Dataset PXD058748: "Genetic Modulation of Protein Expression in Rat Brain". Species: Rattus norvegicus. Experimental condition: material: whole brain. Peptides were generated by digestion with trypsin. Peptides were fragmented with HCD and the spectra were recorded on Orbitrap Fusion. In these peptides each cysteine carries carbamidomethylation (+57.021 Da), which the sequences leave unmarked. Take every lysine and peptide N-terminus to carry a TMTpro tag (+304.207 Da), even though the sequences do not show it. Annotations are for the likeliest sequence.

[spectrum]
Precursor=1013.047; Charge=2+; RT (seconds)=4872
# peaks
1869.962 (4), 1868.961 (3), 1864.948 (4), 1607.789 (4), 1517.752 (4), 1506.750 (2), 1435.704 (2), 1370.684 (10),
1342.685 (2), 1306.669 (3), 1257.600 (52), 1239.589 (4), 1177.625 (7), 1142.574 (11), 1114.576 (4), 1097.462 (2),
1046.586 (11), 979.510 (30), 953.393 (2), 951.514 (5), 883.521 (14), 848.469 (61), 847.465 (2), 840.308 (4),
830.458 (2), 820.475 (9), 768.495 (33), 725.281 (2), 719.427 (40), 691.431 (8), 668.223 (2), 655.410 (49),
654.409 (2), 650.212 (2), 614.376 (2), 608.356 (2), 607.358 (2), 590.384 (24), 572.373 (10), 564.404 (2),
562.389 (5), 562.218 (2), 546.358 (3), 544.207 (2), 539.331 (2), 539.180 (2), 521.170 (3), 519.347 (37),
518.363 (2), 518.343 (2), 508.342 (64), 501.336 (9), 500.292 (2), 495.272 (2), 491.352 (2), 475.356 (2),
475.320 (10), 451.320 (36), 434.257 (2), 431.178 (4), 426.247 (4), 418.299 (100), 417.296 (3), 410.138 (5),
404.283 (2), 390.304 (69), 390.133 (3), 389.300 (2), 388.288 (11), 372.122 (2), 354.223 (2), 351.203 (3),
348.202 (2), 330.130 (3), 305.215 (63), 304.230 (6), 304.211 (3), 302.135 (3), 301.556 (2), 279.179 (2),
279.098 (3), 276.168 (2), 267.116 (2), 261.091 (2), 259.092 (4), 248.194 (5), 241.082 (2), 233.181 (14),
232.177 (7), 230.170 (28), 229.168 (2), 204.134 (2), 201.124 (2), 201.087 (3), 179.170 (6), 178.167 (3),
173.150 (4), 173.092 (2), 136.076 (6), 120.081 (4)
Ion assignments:
451.320	y1
508.342	y2
655.410	y3
768.495	y4
883.521	y5
1046.586	y6
1177.625	y7
1306.669	y8
1435.704	y9
1506.750	y10
1607.789	y11
418.299	b1
519.347	b2
590.384	b3
719.427	b4
848.469	b5
979.510	b6
1142.574	b7
1257.600	b8
1370.684	b9
1517.752	b10
501.336	b2-H2O
572.373	b3-H2O
830.458	b5-H2O
1239.589	b8-H2O
390.304	a1
491.352	a2
562.389	a3
691.431	a4
820.475	a5
951.514	a6
1114.576	a7
1342.685	a9
173.092	internal TA
201.087	internal AE
241.082	internal EE-H2O
259.092	internal EE
261.091	internal EM
279.098	internal YD
302.135	internal TAE
330.130	internal AEE
372.122	internal EEM-H2O
390.133	internal EEM
410.138	internal MYD
431.178	internal TAEE
539.180	internal EMYD
120.081	immonium F
136.076	immonium Y
305.215	intact tag
Peptide: ITAEEMYDIFGK
P(correct): 0.99
Competing matches: nothing close
Mods: only the fixed ones
Formula: C80[13C]14H147N15[15N]4O27S
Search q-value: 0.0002
Source protein: Splicing factor 3B, subunit 6 (Sf3b6, M0R835)
Location: 29-40
Species: Rattus norvegicus
Precursor neutral mass: 2024.079 Da